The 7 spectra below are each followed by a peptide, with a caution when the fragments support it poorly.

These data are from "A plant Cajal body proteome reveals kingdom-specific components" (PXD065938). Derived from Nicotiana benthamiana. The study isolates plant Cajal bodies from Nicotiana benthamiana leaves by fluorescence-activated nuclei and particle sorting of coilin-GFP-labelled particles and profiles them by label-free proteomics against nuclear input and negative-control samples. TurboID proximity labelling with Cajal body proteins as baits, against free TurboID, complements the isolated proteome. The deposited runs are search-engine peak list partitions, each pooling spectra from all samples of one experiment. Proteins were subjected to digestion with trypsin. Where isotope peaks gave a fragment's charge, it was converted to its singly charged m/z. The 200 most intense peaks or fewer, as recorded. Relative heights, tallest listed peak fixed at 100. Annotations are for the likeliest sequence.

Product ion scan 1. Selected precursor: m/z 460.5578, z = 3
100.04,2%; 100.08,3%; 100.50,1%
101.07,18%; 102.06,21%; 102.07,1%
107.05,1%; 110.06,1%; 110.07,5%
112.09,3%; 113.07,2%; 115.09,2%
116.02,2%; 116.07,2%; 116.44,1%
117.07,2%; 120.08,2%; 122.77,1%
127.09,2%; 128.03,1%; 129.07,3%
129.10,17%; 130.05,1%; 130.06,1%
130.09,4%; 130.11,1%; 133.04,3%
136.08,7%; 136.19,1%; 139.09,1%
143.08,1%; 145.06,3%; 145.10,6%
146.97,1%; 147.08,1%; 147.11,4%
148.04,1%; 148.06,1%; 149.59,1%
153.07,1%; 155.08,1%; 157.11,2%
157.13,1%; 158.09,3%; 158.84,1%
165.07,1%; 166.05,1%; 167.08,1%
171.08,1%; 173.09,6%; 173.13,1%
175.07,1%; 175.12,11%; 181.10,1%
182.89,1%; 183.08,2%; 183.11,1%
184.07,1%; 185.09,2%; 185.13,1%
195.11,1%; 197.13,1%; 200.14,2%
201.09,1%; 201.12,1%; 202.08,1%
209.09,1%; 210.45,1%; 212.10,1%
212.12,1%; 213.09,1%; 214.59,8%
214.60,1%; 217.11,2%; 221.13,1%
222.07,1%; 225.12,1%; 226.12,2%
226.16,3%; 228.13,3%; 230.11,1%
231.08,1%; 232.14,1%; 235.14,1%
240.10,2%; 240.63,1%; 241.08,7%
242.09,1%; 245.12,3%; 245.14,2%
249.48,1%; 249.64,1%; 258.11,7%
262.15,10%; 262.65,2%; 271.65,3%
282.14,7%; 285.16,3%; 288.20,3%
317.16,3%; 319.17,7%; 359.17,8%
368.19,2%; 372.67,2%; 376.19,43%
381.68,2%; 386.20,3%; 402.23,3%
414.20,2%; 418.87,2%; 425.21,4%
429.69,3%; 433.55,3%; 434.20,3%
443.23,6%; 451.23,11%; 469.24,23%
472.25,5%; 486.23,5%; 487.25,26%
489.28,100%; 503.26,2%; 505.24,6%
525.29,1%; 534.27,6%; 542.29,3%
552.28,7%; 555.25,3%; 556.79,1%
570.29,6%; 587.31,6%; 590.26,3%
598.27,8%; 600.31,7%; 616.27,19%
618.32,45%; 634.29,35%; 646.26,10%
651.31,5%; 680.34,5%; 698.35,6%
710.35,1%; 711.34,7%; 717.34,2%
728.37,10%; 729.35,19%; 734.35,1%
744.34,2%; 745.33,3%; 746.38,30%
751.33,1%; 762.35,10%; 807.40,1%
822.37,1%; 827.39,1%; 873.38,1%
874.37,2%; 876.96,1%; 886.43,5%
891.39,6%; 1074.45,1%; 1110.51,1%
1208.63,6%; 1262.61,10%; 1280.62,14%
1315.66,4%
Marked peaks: {"489.28": "y5", "618.32": "y6", "102.06": "Imm-E", "175.12": "y1", "762.35": "b7", "262.15": "y2", "136.08": "Imm-Y", "319.17": "y3", "600.31": "y6-H2O", "258.11": "b3", "891.39": "b8", "173.09": "a2", "472.25": "y5-NH3", "245.12": "y2-NH3", "112.09": "Imm-R-NH3", "228.13": "int. VAG", "158.09": "y1-NH3", "414.20": "int. NEVA", "245.14": "y5 2+", "183.08": "b2-H2O", "240.10": "b3-H2O", "157.11": "y1-H2O", "116.07": "a1", "744.34": "b7-H2O", "734.35": "a7", "230.11": "a3", "201.09": "b2", "873.38": "b8-H2O"}
ID: [Acetyl]-TGGYNINEVAGSR
Confidence: 0.85
PTMs: acetylation on the N-terminus | Monoisotopic mass: 1378.6477 Da | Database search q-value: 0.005

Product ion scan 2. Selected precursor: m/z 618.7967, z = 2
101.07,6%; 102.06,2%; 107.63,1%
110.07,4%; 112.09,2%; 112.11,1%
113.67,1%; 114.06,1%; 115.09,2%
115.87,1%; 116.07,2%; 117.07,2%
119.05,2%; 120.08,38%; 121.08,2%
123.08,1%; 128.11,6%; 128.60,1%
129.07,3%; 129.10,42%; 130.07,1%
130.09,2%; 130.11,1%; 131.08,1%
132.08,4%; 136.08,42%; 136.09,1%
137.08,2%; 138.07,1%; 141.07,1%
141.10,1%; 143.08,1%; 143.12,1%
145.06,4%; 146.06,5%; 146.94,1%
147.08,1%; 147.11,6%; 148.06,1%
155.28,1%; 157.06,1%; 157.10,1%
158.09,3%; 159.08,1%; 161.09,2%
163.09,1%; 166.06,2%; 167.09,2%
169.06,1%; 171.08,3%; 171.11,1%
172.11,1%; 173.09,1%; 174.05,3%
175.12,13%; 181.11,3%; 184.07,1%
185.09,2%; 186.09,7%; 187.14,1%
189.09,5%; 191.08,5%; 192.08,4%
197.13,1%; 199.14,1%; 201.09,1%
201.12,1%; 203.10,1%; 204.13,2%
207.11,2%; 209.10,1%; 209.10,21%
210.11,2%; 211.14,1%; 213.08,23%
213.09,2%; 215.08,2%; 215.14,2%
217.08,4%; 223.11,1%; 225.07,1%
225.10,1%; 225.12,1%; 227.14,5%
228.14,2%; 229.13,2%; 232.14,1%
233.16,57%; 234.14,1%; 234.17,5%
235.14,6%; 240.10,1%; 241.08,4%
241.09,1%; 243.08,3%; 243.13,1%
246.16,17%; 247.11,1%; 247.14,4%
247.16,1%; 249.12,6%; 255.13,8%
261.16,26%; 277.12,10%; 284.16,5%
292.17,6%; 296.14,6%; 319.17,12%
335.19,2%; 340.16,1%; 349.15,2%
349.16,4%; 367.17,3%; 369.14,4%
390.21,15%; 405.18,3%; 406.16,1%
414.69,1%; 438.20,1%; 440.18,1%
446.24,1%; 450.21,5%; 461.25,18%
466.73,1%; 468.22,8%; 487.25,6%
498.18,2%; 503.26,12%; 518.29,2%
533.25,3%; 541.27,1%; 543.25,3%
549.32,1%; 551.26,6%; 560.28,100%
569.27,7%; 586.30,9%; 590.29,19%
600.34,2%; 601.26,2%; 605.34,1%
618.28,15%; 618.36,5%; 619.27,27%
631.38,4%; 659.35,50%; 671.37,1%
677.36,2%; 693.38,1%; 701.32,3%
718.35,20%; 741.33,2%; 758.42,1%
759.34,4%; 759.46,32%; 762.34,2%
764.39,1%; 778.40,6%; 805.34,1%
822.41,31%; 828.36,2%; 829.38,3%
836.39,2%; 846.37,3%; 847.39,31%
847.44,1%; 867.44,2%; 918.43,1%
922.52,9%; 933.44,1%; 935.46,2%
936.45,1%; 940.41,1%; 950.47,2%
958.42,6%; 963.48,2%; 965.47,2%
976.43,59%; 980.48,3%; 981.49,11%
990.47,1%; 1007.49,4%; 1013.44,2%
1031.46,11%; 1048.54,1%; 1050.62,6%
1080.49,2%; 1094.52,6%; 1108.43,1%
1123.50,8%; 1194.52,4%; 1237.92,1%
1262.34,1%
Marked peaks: {"976.43": "y9", "233.16": "a2", "120.08": "Imm-F", "847.39": "b7", "261.16": "b2", "718.35": "y7", "590.29": "y6", "461.25": "y5", "390.21": "y4", "175.12": "y1", "319.17": "y3", "1123.50": "y10", "101.07": "Imm-Q", "958.42": "b9-NH3", "234.17": "a2 isotope", "829.38": "b7-H2O", "158.09": "y1-NH3", "701.32": "y7-NH3", "112.09": "Imm-R-NH3", "102.06": "Imm-E", "121.08": "Imm-F isotope", "406.16": "int. FEE"}
ID: LFEEQEAAGSR
Confidence: 0.75

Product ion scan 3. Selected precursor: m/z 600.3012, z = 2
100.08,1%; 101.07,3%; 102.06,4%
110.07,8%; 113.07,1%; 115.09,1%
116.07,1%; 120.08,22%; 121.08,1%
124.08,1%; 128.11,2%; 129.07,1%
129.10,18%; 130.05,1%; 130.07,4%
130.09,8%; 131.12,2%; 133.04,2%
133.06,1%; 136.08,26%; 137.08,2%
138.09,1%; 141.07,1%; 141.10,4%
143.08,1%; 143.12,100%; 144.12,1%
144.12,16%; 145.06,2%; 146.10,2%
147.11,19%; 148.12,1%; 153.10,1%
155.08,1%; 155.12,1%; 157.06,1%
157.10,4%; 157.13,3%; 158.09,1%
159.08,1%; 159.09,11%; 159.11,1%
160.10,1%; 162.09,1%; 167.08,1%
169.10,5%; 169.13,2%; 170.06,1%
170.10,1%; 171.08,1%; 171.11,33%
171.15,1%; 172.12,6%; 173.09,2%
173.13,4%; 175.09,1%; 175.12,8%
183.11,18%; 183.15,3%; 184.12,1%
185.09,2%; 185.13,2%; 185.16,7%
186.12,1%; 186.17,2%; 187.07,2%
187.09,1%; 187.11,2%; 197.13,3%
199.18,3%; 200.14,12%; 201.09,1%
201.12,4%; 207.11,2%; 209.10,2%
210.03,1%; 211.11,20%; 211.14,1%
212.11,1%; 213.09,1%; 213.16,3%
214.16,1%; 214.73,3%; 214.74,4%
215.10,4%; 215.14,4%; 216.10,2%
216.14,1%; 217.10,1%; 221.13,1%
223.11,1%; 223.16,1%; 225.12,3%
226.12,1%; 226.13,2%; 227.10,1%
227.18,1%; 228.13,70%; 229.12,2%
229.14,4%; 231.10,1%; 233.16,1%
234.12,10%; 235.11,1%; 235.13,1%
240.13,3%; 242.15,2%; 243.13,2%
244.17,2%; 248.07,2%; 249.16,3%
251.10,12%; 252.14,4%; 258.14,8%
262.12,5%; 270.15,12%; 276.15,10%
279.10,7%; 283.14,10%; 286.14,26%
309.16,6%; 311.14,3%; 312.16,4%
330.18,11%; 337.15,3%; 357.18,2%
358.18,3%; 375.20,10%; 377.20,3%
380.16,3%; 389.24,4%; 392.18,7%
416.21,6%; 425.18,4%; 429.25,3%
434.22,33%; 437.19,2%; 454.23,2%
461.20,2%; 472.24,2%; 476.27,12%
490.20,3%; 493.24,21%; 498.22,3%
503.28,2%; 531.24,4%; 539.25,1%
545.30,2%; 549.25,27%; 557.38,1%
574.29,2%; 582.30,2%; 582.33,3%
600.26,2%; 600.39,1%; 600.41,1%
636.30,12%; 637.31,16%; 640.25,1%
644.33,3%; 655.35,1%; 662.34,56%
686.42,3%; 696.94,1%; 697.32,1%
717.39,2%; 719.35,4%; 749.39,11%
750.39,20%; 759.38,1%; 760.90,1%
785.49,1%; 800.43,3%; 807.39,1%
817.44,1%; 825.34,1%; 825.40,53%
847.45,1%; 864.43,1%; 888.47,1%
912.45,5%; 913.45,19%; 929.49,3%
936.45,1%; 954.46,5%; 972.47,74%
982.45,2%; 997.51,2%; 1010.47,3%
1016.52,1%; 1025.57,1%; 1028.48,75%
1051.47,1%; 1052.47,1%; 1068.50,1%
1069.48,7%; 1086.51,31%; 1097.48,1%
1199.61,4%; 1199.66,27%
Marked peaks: {"972.47": "y8", "228.13": "b2", "662.34": "y6", "825.40": "y7", "434.22": "y4", "1086.51": "y9", "549.25": "y5", "136.08": "Imm-Y", "286.14": "int. LN[Deamidated]G", "120.08": "Imm-F", "211.11": "b2-NH3", "147.11": "y1", "129.10": "y1-H2O", "200.14": "a2", "276.15": "y2", "375.20": "b3", "234.12": "int. NF-CO", "283.14": "int. FY-CO", "130.09": "y1-NH3", "258.14": "y2-H2O", "392.18": "int. YLN[Deamidated]", "1069.48": "y9-NH3", "416.21": "y4-H2O", "262.12": "int. NF", "954.46": "y8-H2O", "201.12": "int. LN[Deamidated]-CO", "425.18": "int. NFY", "102.06": "Imm-E", "229.14": "b2 isotope", "531.24": "y5-H2O", "644.33": "y6-H2O", "311.14": "int. FY", "377.20": "y3", "358.18": "b3-NH3", "229.12": "int. LN[Deamidated]", "137.08": "Imm-Y isotope", "159.08": "int. GT", "121.08": "Imm-F isotope", "148.12": "y1 isotope", "539.25": "int. FYLN[Deamidated]", "141.07": "int. GT-H2O", "231.10": "int. TE", "212.11": "b2-NH3 isotope", "807.39": "y7-H2O", "1068.50": "y9-H2O", "235.13": "int. NF-CO isotope", "213.09": "int. TE-H2O"}
ID: INFYLN[Deamidated]GTEK
Confidence: 0.99
PTMs: deamidation on N6 | Monoisotopic mass: 1198.5870 Da | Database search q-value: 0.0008

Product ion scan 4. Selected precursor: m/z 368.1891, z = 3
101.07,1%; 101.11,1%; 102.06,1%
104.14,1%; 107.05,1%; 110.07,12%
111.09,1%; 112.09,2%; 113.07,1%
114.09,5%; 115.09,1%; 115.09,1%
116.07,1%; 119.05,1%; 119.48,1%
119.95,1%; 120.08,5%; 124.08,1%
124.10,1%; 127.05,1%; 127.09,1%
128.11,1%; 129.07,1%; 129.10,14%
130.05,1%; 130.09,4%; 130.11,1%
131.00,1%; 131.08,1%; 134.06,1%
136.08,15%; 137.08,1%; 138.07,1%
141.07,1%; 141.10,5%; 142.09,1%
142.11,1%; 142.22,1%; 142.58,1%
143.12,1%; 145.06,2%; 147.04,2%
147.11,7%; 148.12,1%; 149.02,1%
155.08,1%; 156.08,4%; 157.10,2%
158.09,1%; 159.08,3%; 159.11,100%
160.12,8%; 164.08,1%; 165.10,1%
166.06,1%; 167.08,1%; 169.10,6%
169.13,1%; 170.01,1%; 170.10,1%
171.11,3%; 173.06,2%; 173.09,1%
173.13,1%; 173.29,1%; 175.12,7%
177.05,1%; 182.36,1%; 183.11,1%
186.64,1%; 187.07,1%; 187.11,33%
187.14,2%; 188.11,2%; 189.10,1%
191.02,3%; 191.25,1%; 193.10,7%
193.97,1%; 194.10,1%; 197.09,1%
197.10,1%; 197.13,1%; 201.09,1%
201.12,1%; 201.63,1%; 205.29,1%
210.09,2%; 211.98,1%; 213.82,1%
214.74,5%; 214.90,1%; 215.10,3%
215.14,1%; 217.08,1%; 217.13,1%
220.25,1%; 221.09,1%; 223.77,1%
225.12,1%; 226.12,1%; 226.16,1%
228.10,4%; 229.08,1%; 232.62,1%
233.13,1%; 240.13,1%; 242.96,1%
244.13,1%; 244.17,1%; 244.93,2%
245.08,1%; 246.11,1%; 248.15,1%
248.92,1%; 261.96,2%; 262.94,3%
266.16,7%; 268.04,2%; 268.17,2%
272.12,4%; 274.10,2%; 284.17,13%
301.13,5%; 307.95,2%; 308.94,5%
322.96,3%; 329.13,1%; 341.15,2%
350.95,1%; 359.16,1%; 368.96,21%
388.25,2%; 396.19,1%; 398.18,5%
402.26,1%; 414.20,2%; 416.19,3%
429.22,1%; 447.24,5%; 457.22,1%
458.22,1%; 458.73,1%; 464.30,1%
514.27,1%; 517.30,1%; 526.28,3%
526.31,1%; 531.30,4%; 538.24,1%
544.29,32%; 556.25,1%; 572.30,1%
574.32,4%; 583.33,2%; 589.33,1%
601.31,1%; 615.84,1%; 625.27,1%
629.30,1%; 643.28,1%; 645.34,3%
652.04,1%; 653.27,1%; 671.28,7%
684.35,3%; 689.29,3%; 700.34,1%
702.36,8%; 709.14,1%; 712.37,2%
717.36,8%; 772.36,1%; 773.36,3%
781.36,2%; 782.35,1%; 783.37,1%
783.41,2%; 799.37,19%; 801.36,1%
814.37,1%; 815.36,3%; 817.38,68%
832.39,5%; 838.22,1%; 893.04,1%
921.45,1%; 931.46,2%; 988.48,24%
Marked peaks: {"159.11": "a2", "817.38": "y7", "187.11": "b2", "544.29": "y4", "799.37": "y7-H2O", "136.08": "Imm-Y", "129.10": "y1-H2O", "284.17": "y2", "110.07": "Imm-H", "160.12": "a2 isotope", "702.36": "y6", "147.11": "y1", "266.16": "y2-H2O", "169.10": "b2-H2O", "447.24": "y3", "398.18": "int. PYH", "301.13": "int. YH", "130.09": "y1-NH3", "272.12": "int. VN[Deamidated]G", "526.28": "y4-H2O", "215.10": "int. VN[Deamidated]", "159.08": "int. GT", "645.34": "y5", "684.35": "y6-H2O", "188.11": "b2 isotope", "274.10": "int. N[Deamidated]GT", "268.17": "b3-H2O", "173.06": "int. N[Deamidated]G", "145.06": "int. N[Deamidated]G-CO", "458.22": "b5", "359.16": "int. SVN[Deamidated]G", "137.08": "Imm-Y isotope", "131.08": "int. GT-CO", "429.22": "y3-H2O", "148.12": "y1 isotope", "458.73": "y8 2+", "101.11": "Imm-K", "141.07": "int. GT-H2O", "170.10": "b2-H2O isotope", "130.11": "y1-H2O isotope"}
ID: VSVN[Deamidated]GTPYHK
Confidence: 0.99
PTMs: deamidation on N4 | Monoisotopic mass: 1101.5455 Da | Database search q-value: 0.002

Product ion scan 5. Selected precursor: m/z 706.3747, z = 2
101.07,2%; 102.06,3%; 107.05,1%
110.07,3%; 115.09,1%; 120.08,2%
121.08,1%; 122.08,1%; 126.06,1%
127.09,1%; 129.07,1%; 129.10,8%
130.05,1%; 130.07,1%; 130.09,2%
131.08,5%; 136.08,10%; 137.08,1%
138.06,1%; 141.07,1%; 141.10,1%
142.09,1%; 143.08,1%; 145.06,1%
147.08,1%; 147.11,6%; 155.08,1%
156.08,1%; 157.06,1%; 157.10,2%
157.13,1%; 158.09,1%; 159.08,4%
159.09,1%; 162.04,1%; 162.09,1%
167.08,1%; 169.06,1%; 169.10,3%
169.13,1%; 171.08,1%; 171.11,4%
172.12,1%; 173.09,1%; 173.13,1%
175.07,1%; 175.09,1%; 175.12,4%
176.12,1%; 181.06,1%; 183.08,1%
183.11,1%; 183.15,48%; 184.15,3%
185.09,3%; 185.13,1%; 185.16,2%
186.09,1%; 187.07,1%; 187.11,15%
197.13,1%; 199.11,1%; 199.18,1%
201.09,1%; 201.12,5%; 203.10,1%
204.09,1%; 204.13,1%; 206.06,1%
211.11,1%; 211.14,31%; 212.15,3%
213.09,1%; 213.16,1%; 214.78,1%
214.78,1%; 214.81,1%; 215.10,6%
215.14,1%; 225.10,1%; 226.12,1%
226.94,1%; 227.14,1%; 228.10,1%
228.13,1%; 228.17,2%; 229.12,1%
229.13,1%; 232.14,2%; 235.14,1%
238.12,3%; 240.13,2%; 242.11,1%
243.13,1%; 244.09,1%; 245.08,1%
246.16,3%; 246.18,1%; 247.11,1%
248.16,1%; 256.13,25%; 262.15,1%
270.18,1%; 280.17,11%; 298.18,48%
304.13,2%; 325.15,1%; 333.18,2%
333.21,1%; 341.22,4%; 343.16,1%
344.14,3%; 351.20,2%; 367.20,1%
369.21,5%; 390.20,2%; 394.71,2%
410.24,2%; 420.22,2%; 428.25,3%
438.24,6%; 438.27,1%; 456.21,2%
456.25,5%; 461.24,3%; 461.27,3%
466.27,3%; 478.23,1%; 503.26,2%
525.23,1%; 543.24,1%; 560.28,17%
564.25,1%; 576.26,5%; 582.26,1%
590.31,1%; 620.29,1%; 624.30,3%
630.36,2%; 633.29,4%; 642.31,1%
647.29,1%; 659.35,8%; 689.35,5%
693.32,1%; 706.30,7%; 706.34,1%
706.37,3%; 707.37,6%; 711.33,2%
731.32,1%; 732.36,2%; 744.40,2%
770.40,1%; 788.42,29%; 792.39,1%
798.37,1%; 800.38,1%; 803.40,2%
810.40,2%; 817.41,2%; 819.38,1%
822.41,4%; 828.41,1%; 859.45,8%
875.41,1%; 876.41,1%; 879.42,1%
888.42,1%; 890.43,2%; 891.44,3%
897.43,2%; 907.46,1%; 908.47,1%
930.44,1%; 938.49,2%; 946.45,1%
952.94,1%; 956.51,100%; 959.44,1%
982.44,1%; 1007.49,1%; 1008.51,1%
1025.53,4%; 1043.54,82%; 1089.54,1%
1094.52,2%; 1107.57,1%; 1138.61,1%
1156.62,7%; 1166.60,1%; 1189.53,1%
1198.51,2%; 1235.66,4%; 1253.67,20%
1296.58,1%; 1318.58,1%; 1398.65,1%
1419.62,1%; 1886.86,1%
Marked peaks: {"956.51": "y9", "1043.54": "y10", "183.15": "int. PI-CO", "298.18": "int. PIS", "211.14": "int. PI", "788.42": "y7", "256.13": "b3", "1253.67": "y12", "187.11": "int. SV", "280.17": "int. PIS-H2O", "129.10": "y1-H2O", "859.45": "y8", "1156.62": "y11", "147.11": "y1", "438.24": "b5-H2O", "369.21": "b4", "456.25": "b5", "131.08": "a2", "201.12": "int. IS", "1025.53": "y10-H2O", "1235.66": "y12-H2O", "341.22": "a4", "171.11": "int. PT-CO", "159.08": "b2", "466.27": "int. PISPA", "184.15": "int. PI-CO isotope", "428.25": "a5", "461.27": "y4", "169.10": "int. AP", "624.30": "int. PAPTEQ", "212.15": "int. PI isotope", "238.12": "b3-H2O", "102.06": "Imm-E", "185.09": "int. SP", "351.20": "b4-H2O", "938.49": "y9-H2O", "157.10": "int. SP-CO", "456.21": "int. PTEQ", "101.07": "Imm-Q", "130.09": "y1-NH3", "228.17": "y2-H2O", "394.71": "y7 2+", "590.31": "y5", "141.10": "int. AP-CO", "367.20": "int. PAPT", "333.21": "y3", "183.11": "int. IS-H2O", "173.13": "int. IS-CO", "228.13": "a3", "770.40": "y7-H2O", "141.07": "b2-H2O", "172.12": "int. PT-CO isotope", "199.11": "int. PT", "246.18": "y2", "642.31": "int. PTEQSV", "543.24": "int. PTEQS", "167.08": "int. SP-H2O", "1138.61": "y11-H2O"}
ID: SAPISPAPTEQSVK
Confidence: 0.75

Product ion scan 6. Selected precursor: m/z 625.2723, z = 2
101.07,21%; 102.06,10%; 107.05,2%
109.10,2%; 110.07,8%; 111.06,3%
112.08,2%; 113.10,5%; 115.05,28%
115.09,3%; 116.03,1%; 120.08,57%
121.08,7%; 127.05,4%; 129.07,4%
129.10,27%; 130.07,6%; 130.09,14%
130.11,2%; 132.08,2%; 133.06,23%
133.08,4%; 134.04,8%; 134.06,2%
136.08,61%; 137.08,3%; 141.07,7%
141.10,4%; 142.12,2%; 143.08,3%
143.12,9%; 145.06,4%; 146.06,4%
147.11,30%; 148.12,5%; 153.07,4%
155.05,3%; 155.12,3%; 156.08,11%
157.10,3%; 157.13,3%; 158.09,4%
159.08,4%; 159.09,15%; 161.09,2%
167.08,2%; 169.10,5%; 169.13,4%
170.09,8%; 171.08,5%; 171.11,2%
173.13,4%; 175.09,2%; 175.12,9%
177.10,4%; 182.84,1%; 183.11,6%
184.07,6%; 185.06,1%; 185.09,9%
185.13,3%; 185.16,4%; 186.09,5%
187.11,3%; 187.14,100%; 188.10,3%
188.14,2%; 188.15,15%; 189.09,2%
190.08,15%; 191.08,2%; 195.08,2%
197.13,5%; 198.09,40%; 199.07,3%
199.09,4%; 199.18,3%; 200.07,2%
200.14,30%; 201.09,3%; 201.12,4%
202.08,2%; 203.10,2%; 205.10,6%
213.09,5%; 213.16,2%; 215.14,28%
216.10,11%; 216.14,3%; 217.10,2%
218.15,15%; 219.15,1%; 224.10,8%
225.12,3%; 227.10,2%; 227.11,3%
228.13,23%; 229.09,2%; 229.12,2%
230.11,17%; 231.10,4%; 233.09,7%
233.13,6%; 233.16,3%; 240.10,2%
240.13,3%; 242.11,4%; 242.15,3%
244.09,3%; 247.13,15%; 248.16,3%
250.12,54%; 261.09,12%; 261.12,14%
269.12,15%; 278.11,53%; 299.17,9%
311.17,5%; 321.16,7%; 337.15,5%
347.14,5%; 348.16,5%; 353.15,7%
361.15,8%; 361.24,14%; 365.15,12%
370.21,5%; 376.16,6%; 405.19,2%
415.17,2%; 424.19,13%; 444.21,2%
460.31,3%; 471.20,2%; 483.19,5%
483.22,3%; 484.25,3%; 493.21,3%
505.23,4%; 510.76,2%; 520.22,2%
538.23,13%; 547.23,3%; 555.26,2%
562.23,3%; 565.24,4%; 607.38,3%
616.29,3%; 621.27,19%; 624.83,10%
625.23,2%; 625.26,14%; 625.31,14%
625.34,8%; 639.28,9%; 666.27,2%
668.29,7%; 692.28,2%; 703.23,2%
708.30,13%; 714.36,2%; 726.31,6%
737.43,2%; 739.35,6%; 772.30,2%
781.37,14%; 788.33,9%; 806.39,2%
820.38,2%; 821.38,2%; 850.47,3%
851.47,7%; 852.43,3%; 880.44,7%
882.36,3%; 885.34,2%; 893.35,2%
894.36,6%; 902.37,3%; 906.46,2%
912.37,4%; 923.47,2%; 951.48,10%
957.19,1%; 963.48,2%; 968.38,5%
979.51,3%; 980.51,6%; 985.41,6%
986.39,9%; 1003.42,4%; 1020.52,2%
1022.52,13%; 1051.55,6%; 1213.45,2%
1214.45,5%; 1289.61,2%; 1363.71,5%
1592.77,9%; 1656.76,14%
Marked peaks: {"136.08": "Imm-Y", "250.12": "a2", "278.11": "b2", "247.13": "y2", "538.23": "int. PYYN", "424.19": "int. PYY", "365.15": "b3", "261.09": "b2-NH3", "788.33": "b6", "986.39": "b8-NH3", "639.28": "int. PYYNT", "134.04": "y1", "985.41": "b8-H2O", "347.14": "b3-H2O", "348.16": "int. YSP", "337.15": "a3", "1003.42": "b8", "137.08": "Imm-Y isotope", "902.37": "b7", "885.34": "b7-NH3", "229.12": "y2-H2O", "444.21": "y4-H2O", "116.03": "y1-H2O"}
ID: NYSPYYNTID
Confidence: 0.70

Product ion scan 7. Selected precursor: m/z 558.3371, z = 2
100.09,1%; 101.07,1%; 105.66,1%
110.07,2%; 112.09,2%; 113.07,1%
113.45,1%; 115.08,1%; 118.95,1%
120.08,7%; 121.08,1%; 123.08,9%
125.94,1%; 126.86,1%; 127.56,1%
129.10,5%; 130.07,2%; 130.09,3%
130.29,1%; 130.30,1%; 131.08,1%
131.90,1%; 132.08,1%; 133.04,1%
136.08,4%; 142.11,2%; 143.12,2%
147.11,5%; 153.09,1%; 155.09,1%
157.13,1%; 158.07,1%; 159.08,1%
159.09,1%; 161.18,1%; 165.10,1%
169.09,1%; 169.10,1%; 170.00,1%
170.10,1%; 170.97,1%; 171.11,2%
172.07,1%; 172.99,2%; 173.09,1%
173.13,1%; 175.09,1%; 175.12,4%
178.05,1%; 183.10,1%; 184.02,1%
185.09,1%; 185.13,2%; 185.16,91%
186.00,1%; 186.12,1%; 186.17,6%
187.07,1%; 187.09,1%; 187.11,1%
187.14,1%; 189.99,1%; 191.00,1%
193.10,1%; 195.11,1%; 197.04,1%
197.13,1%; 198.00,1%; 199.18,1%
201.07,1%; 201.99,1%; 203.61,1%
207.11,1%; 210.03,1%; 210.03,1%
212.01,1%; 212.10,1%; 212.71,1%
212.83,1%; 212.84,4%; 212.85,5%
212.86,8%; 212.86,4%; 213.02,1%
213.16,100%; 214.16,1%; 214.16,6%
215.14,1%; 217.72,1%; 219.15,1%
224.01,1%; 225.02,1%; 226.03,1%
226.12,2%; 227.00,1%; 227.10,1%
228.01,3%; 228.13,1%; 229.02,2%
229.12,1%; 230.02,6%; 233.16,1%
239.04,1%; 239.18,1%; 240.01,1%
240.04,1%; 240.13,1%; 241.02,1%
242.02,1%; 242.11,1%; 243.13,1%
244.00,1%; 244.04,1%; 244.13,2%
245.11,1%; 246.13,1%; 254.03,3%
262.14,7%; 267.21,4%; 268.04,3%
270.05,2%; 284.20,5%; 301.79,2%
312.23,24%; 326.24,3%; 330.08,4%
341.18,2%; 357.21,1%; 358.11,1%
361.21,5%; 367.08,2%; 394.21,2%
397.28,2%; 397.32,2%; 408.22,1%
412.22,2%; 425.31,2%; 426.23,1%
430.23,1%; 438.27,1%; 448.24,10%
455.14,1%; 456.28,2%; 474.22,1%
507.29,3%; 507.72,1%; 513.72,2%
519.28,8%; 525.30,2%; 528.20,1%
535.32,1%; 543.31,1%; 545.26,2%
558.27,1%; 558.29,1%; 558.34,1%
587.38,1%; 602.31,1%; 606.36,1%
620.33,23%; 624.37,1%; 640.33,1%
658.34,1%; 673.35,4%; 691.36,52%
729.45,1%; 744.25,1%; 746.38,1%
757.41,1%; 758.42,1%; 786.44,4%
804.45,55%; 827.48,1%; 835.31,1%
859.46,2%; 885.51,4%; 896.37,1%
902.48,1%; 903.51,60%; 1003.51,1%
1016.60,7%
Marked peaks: {"213.16": "b2", "185.16": "a2", "903.51": "y9", "804.45": "y8", "691.36": "y7", "312.23": "b3", "620.33": "y6", "448.24": "y4", "519.28": "y5", "262.14": "y2", "1016.60": "y10", "186.17": "a2 isotope", "214.16": "b2 isotope", "361.21": "y3", "129.10": "y1-H2O", "284.20": "int. VLA", "147.11": "y1", "673.35": "y7-H2O", "885.51": "y9-H2O", "786.44": "y8-H2O", "326.24": "int. LVL", "130.09": "y1-NH3", "397.28": "int. LVLA", "397.32": "a4", "244.13": "y2-H2O", "425.31": "b4", "185.13": "int. LA", "357.21": "int. LATA", "173.09": "int. AT", "159.08": "int. AS", "157.13": "int. LA-CO", "430.23": "y4-H2O", "187.11": "int. SV", "602.31": "y6-H2O", "558.34": "prec 2+", "245.11": "y2-NH3", "131.08": "int. AS-CO", "169.10": "int. SV-H2O"}
ID: VLVLATASVDK
Confidence: 0.99
PTMs: none | Monoisotopic mass: 1114.6598 Da | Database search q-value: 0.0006 | Peptide ends: one end was not made by the enzyme